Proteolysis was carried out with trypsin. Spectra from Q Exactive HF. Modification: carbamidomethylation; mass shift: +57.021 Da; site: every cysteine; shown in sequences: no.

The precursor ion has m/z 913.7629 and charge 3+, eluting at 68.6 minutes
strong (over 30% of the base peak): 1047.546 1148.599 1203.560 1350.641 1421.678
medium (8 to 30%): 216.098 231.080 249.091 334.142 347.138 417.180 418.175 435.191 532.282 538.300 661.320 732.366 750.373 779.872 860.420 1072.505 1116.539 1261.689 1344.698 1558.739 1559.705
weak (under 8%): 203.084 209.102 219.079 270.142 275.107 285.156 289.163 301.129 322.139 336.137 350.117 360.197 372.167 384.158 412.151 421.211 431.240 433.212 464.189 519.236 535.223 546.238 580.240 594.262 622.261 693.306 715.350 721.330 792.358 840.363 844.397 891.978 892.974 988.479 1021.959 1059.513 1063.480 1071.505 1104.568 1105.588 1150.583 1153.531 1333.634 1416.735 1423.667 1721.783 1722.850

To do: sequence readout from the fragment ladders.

Given a precursor m/z of 913.7629 and a charge of 3+, the neutral mass equals 2738.267 Da.

Starting from water plus a proton (19.018), the y series reads from the C-terminus:
y2 289.163: +270.145 = a gap, perhaps N + R
y3 360.197: +71.034 = A
y4 431.240: +71.043 = A
y5 532.282: +101.042 = T
y6 661.320: +129.038 = E
y7 732.366: +71.046 = A
y8 860.420: +128.054 = Q
y9 988.479: +128.059 = Q
y10 1059.513: +71.034 = A
y11 1116.539: +57.026 = G
y12 1203.560: +87.021 = S
y13 1350.641: +147.081 = F
y14 1421.678: +71.037 = A
y15 1558.739: +137.061 = H
y16 1721.783: +163.044 = Y
Final y -> MH+: 1017.49 = a stretch that the mass alone does not identify

b series read N-terminus first; origin at a proton (1.007):
b ion 334.142: +333.135 = a gap, perhaps F + W
b ion 435.191: +101.049 = T

The complement of y 1721.783 lies 583.31 from b 435.191: a stretch that the mass alone does not identify

From these steps alone: <333.135>T<583.31>YHAFSGAQQAETAA<270.145>.

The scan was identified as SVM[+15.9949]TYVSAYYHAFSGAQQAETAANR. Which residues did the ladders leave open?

Gap 333.135 -> SVM[+15.9949] (333.136)
Gap 583.31 -> YVSAY (583.264)
Gap 270.145 -> NR (270.144)
Calculated mass 2738.239 Da; observed 2738.267 Da.

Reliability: 0.90
Annotated peaks: 209.102 internal-HA, 216.098 internal-SGA, 231.080 internal-M[+15.9949]T-H2O, 249.091 internal-M[+15.9949]T, 270.142 b3-CH4SO, 289.163 y2, 301.129 internal-YH, 322.139 internal-SAY, 334.142 b3, 360.197 y3, 372.167 internal-YHA, 412.151 internal-M[+15.9949]TY, 417.180 b4-H2O, 421.211 internal-YVSA, 431.240 y4, 435.191 b4, 464.189 internal-YYH, 519.236 internal-YHAF, 532.282 y5, 580.240 b5-H2O, 661.320 y6, 732.366 y7, 779.872 y15++, 860.420 y8, 988.479 y9, 1021.959 y19++, 1059.513 y10, 1071.505 y20++, 1116.539 y11, 1203.560 y12, 1333.634 y13-NH3, 1350.641 y13, 1421.678 y14, 1558.739 y15, 1559.705 b14-CH4SO, 1721.783 y16